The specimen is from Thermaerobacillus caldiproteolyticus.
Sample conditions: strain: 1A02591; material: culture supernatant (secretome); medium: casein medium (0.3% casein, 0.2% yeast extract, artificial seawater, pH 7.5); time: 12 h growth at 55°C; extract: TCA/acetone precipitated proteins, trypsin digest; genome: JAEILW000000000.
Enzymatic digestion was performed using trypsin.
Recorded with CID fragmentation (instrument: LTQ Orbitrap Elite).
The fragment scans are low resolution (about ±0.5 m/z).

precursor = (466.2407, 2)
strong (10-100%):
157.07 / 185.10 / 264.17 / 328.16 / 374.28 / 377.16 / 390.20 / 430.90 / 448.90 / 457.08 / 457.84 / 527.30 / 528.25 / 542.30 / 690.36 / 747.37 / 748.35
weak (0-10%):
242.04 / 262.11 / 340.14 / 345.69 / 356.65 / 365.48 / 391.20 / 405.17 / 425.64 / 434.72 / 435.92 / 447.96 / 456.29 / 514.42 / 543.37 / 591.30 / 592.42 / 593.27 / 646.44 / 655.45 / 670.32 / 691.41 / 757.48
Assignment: ALGYHQSR (0.99)
Modified residues: none; Monoisotopic mass: 930.4672 Da; Mass error: -0.3 ppm; Share of listed intensity explained: 79%; Backbone bonds with an ion: 7 of 7; Protein match: Alpha-glucosidase (HNR31_001644, A0A7V9Z6L9); Protein positions: 261-268; Precursor neutral mass: 930.467 Da; Peptide ends: one end was not made by the enzyme
Annotation: {"y2": 262.11, "y3": 390.20, "y4": 527.30, "y4++": 264.17, "y5": 690.36, "y5++": 345.69, "y6": 747.37, "y6++": 374.28, "y7++": 430.90, "b2": 185.10, "b3": 242.04, "b4": 405.17, "b5": 542.30, "b6": 670.32, "b7": 757.48, "a4": 377.16, "y1-H2O or a2": 157.07, "precursor-H2O++": 457.08, "y3 isotope": 391.20, "y4 isotope": 528.25, "b5 isotope": 543.37, "y5 isotope": 691.41, "y6 isotope": 748.35}